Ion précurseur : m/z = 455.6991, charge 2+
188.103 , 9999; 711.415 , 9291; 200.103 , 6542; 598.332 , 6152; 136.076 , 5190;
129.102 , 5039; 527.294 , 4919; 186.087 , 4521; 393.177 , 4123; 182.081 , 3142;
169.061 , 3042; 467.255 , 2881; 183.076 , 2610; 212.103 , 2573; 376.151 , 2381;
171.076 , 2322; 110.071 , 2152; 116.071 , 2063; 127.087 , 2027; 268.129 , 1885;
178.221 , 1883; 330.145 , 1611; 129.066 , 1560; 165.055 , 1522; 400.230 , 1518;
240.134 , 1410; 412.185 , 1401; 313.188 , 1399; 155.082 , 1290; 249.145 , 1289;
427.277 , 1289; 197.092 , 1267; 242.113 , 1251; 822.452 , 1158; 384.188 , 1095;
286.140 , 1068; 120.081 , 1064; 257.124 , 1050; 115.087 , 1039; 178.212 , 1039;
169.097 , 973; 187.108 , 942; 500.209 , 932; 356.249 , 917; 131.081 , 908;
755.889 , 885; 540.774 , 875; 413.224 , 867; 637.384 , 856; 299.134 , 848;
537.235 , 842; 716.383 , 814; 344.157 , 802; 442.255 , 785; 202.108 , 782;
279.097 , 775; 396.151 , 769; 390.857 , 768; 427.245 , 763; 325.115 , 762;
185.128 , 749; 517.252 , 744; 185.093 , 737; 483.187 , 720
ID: GQASSSPNY
Estimated confidence: almost certain, 99%
PTMs: none
Calculated mass: 909.3828 Da
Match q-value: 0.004
Protein match: Transcription factor 4 (TCF4, P15884)
Residues: 367-375
Protein's organism: Homo sapiens
Precursor neutral mass: 909.384 Da
Residues the ladder does not order: G1-Q2, P7-N8
Peak labels: y1 at 182.081 | y3 at 393.177 | b2 at 186.087 | b3 at 257.124 | b4 at 344.157 | y2-NH3 at 279.097 | y3-NH3 at 376.151 | b2-NH3 at 169.061 | b6-H2O at 500.209 | int. SPN at 299.134 | imm Y at 136.076

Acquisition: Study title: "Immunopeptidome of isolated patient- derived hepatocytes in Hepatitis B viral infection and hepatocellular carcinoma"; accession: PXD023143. Sampled organism(s): Homo sapiens. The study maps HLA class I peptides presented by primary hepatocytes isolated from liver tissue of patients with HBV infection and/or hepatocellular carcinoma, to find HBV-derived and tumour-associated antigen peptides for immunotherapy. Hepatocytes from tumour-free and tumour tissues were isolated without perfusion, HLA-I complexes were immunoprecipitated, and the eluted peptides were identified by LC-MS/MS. The peptides went into the measurement without being digested by a protease. Mass spectrometer Orbitrap Fusion Lumos, fragmentation HCD.